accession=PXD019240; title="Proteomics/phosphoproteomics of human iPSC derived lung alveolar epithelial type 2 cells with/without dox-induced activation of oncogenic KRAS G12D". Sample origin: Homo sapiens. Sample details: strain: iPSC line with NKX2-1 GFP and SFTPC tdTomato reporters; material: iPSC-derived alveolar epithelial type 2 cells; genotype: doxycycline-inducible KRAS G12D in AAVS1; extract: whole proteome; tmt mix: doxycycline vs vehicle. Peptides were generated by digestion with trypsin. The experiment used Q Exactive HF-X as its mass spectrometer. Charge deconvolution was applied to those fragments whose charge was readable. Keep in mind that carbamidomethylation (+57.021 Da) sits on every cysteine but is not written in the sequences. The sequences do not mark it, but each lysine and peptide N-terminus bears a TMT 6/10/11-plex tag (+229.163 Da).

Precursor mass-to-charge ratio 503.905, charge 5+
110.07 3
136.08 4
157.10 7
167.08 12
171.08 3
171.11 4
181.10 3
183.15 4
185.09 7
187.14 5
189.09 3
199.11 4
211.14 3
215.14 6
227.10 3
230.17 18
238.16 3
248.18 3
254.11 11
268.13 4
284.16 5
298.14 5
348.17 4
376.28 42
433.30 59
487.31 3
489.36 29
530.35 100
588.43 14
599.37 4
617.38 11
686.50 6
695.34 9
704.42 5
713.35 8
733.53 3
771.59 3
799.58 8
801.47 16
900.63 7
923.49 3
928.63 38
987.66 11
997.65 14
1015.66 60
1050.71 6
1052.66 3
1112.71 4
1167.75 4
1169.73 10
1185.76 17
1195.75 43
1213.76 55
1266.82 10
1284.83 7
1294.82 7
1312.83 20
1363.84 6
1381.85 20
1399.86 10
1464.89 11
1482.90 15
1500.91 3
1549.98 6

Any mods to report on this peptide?
None to report.

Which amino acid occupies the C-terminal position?
Lysine, i.e. K.

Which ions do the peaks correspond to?
| m/z | ion |
|---|---|
| 376.28 | y1 +K |
| 433.30 | y2 +G |
| 530.35 | y3 +P |
| 617.38 | y4 +S |
| 704.42 | y5 +S |
| 801.47 | y6 +P |
| 686.50 | b2 +VK |
| 799.58 | b3 +L |
| 928.63 | b4 +E |
| 1015.66 | b5 +S |
| 1112.71 | b6 +P |
| 1213.76 | b7 +T |
| 1312.83 | b8 +V |
| 1399.86 | b9 +S |
| 1500.91 | b10 +T |
| 599.37 | y4-H2O |
| 997.65 | b5-H2O |
| 1195.75 | b7-H2O |
| 1294.82 | b8-H2O |
| 1381.85 | b9-H2O |
| 1482.90 | b10-H2O |
| 771.59 | a3 |
| 900.63 | a4 |
| 987.66 | a5 |
| 1185.76 | a7 |
| 1284.83 | a8 |
| 157.10 | internal SP-CO |
| 167.08 | internal SP-H2O |
| 171.08 | internal ST-H2O |
| 171.11 | internal PT-CO |
| 181.10 | internal PT-H2O |
| 185.09 | internal SP |
| 187.14 | internal TL-CO |
| 189.09 | internal ST |
| 199.11 | internal PT |
| 215.14 | internal TL |
| 230.17 | tag ion |

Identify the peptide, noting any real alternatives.
VKLESPTVSTLTPSSPGK
Confidence in the match: almost certain

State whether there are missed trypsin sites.
1 skipped, after K2.

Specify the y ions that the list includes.
y1, y2, y3, y4, y5 and y6.